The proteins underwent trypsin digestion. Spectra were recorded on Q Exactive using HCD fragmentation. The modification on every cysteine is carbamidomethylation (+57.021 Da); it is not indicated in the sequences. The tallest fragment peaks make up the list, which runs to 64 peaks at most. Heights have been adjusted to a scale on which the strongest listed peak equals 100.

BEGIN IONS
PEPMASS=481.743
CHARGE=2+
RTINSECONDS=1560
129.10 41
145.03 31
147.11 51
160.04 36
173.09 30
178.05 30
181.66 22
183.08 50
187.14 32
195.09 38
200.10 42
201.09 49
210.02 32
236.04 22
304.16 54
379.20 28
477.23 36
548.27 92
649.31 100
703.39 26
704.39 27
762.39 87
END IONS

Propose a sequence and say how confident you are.
EALTASNEK
Posterior probability: 0.99
Alternative assignments: n/a

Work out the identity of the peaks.
147.11 (y1), 477.23 (y4), 548.27 (y5), 649.31 (y6), 762.39 (y7), 201.09 (b2), 129.10 (y1-H2O), 183.08 (b2-H2O), 173.09 (a2)

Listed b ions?
b2.